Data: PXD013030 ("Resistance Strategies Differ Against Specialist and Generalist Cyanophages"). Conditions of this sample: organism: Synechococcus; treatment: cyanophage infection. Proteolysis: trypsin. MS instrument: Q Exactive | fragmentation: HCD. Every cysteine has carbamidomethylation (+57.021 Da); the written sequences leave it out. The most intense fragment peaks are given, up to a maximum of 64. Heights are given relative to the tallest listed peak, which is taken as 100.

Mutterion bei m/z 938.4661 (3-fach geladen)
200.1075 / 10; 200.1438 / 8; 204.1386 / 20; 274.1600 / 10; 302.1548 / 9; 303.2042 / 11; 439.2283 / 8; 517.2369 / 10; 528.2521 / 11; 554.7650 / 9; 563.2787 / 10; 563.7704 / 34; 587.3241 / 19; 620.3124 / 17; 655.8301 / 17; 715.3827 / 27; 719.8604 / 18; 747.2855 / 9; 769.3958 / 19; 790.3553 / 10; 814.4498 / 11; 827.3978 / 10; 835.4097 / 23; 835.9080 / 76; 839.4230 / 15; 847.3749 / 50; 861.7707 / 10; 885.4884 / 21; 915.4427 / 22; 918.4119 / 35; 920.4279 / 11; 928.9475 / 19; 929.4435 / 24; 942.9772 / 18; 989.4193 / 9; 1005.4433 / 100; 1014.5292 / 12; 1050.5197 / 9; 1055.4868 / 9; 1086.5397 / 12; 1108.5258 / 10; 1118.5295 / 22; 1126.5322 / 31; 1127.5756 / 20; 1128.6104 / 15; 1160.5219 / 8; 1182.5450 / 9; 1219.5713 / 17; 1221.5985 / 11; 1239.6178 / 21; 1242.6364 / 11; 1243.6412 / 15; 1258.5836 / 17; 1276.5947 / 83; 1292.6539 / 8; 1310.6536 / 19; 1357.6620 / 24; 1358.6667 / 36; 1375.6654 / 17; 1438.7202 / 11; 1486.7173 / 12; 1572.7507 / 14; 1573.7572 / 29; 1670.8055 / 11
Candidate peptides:
* EQAKPIADSN[+0.9840]AIAQVGTISAGNDEEVGK - likely
Measured neutral mass: 2812.376 Da
Ions assigned: {"303.2042": "y(3)", "439.2283": "b(4)-H2O", "528.2521": "b(10)(2+)", "554.7650": "b(11)-H2O(2+)", "563.7704": "b(11)(2+)", "620.3124": "b(12)(2+)", "655.8301": "b(13)(2+)", "719.8604": "b(14)(2+)", "769.3958": "b(15)(2+)", "790.3553": "y(7)", "835.9080": "y(17)-NH3(2+)", "839.4230": "b(17)-H2O(2+)", "847.3749": "y(8)", "918.4119": "y(9)", "928.9475": "y(19)-NH3(2+)", "929.4435": "y(19)-NH3(2+) iso1", "1005.4433": "y(10)", "1108.5258": "b(11)-H2O", "1118.5295": "y(11)", "1126.5322": "b(11)", "1219.5713": "y(12)", "1221.5985": "b(12)-H2O", "1239.6178": "b(12)", "1258.5836": "y(13)-H2O", "1276.5947": "y(13)", "1292.6539": "b(13)-H2O", "1310.6536": "b(13)", "1357.6620": "y(14)-H2O", "1358.6667": "y(14)-H2O iso1", "1375.6654": "y(14)", "1438.7202": "b(14)", "1670.8055": "y(17)-NH3"}